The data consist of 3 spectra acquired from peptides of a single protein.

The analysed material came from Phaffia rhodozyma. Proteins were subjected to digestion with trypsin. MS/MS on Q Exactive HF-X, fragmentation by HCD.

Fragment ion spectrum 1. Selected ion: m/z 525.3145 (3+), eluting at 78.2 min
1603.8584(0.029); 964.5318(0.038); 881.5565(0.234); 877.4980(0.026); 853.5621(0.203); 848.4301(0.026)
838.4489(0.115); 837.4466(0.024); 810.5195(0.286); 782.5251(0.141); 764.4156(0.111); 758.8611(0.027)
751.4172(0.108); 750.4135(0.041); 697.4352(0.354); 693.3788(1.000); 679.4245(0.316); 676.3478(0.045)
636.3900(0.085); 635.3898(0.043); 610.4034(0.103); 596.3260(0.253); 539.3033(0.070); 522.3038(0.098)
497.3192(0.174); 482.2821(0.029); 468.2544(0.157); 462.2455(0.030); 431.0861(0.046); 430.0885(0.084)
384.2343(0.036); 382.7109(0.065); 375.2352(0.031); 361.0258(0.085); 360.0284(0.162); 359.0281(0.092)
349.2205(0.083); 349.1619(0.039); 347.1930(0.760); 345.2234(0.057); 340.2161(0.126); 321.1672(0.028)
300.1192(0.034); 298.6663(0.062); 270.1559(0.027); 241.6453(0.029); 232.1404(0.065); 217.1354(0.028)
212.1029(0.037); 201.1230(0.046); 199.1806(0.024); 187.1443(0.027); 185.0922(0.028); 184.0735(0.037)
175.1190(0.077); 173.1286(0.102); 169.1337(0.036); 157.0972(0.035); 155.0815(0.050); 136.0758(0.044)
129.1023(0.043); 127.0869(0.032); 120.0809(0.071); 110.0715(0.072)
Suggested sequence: RLNLLSLAPGGHLGR, confident, 99%
Assigned peaks: y1 175.1190; y2 232.1404; y3 345.2234; y4 482.2821; y4^2 241.6453; y5 539.3033; y5^2 270.1559; y6 596.3260; y6^2 298.6663; y7 693.3788; y7^2 347.1930; y8 764.4156; y8^2 382.7109; y9 877.4980; y10 964.5318; b3 384.2343; b4 497.3192; b5 610.4034; b6 697.4352; b6^2 349.2205; b7 810.5195; b8 881.5565; y7-NH3 676.3478; b2-NH3^2 127.0869; b6-H2O 679.4245; b6-H2O^2 340.2161; a7 782.5251; a8 853.5621; internal PG 155.0815; internal LS-CO 173.1286; internal LS 201.1230; internal PGGH 349.1619; internal PGGHL 462.2455; immonium H 110.0715
Probably co-isolated: GGPSDIFSLR (2+), giving b3 212.1029; y3 375.2352; y4 522.3038; y5 635.3898; y6 750.4135; y7 837.4466

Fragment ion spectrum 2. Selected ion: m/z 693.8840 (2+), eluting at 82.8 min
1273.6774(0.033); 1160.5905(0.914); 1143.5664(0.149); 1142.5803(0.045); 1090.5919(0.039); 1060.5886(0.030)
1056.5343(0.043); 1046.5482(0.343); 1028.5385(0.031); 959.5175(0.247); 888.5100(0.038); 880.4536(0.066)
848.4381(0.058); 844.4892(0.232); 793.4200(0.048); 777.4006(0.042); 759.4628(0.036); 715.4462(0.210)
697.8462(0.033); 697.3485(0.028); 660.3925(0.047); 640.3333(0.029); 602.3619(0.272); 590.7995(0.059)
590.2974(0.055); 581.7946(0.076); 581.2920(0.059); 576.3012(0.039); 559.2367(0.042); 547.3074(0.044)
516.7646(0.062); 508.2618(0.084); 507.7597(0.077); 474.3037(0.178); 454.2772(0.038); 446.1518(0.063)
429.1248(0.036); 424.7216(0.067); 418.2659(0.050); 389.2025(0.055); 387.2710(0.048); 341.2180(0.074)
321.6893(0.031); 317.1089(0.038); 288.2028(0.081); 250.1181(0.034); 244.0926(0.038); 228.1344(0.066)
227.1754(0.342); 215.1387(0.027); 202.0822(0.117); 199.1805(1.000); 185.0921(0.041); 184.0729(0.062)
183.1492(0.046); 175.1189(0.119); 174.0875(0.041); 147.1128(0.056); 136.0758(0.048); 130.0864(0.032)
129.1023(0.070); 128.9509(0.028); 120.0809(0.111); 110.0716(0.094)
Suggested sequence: LINSDEIQSVLR, confident, 99%
Assigned peaks: y1 175.1189; y2 288.2028; y3 387.2710; y4 474.3037; y5 602.3619; y6 715.4462; y7 844.4892; y8 959.5175; y9 1046.5482; y10 1160.5905; y11 1273.6774; b2 227.1754; b3 341.2180; y9-H2O 1028.5385; y10-H2O 1142.5803; y10-NH3 1143.5664; a2 199.1805; internal NS-CO 174.0875; internal NS-H2O 184.0729; internal NS 202.0822; internal IN 228.1344; internal NSD 317.1089; internal NSDE 446.1518

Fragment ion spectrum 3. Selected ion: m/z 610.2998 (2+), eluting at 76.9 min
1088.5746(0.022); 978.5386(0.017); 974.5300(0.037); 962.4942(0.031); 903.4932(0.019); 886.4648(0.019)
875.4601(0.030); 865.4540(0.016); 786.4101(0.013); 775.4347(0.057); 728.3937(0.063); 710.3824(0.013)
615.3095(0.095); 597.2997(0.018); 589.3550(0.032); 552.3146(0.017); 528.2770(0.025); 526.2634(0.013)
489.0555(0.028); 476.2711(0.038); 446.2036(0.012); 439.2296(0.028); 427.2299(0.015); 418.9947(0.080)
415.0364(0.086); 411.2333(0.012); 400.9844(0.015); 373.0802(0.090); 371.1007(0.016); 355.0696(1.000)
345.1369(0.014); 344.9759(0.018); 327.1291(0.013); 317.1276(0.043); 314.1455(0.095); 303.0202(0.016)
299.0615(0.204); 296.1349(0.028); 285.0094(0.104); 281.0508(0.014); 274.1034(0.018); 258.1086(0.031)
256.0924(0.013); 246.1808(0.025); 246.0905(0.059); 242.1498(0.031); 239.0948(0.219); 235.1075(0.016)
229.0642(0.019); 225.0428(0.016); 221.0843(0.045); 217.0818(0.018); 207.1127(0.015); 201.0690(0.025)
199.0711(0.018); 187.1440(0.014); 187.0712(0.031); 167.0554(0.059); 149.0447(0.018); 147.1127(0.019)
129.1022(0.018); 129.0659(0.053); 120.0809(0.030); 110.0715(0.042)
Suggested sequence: AGESFLSTLHSA, confident, 99%
Assigned peaks: y3 314.1455; y4 427.2299; y5 528.2770; y6 615.3095; y7 728.3937; y8 875.4601; y9 962.4942; b2 129.0659; b3 258.1086; b4 345.1369; y3-H2O 296.1349; y6-H2O 597.2997; y7-H2O 710.3824; b4-H2O 327.1291; immonium H 110.0715; immonium F 120.0809

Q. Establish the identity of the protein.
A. 60s ribosomal protein l4 l1 l2 (A0A0F7SLF2).

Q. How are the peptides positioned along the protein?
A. RLNLLSLAPGGHLGR (232-246), LINSDEIQSVLR (290-301), AGESFLSTLHSA (362-373).

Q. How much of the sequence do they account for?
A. Coverage 10% (39/373 residues).